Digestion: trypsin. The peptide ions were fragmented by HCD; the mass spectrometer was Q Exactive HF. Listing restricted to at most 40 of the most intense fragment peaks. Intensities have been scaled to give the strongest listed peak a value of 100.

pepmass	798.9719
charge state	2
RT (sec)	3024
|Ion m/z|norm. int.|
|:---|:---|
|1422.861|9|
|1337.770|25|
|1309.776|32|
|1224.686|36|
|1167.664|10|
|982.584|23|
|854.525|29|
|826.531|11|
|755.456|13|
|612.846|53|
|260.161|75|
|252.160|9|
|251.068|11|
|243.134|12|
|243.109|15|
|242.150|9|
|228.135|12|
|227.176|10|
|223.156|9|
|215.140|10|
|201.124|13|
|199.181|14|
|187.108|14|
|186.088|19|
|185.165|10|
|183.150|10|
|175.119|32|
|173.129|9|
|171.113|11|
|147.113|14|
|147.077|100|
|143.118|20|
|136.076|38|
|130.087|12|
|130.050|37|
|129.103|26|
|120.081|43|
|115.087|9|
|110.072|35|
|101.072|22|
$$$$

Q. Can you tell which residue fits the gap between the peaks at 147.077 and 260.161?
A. That is a gap of 113.084, so it matches leucine or isoleucine (L/I) (residue mass 113.084).

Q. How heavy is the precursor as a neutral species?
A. 1595.929 Da = 2 × (m/z − 1.00728).

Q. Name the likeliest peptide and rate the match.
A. RPLFQLVQGQGIIQ
Confidence in the match: firm, 99%
Could also be: none

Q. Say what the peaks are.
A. 147.077 is y1; 260.161 is y2; 755.456 is b6; 854.525 is b7; 982.584 is b8; 1167.664 is b10; 1224.686 is b11; 612.846 is b11^2; 1337.770 is b12; 130.050 is y1-NH3; 242.150 is y2-H2O; 243.134 is y2-NH3; 826.531 is a7; 1309.776 is a12; 143.118 is internal-GI-CO; 171.113 is internal-GI; 186.088 is internal-QG; 199.181 is internal-II-CO; 227.176 is internal-II; 228.135 is internal-VQ; 243.109 is internal-GQG; 101.072 is Imm-Q; 120.081 is Imm-F

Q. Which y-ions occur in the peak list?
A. y1 and y2.

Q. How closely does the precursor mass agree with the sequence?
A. Referenced to the computed m/z of 798.9647, the error is +9.1 ppm.

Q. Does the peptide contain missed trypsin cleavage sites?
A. The peptide contains none.

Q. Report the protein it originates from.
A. Bifunctional inhibitor/plant lipid transfer protein/seed storage helical domain-containing protein (A0A3B5XT99, Triticum aestivum), residues 395 to 408 (other genes whose proteins hold it: 101).